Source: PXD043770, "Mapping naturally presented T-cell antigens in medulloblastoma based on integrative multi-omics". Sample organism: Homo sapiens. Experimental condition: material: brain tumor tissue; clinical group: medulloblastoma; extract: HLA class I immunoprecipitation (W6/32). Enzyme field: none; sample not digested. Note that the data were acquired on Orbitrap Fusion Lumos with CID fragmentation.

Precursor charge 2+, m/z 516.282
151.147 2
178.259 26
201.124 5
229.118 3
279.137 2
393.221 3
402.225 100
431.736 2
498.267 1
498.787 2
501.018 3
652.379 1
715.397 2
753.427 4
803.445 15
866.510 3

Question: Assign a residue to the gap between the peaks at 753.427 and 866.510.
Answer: The spacing of 113.083 matches leucine or isoleucine (L/I), whose residue mass is 113.084.

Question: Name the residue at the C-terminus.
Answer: Methionine, written M.

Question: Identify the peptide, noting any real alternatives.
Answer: DIPARVTLM(+15.99)
Confidence in the match: 99%
Close rivals: none

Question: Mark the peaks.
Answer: 201.124 [a2], 229.118 [b2], 279.137 [y2], 393.221 [y7-H2O 2+], 402.225 [y7 2+], 652.379 [b6], 753.427 [b7], 803.445 [y7], 866.510 [b8]

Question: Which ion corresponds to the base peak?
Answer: You are looking at y7 2+ at m/z 402.225, which corresponds to the last 7 residues (PARVTLM), charge 2+.

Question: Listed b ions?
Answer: b2, b6, b7 and b8.

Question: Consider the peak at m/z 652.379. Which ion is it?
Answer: The ion at m/z 652.379 is b6, corresponding to the first 6 residues (DIPARV), charge 1+.

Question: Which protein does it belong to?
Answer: Eukaryotic translation initiation factor 3 subunit B (EIF3B, P55884), residues 488 to 496.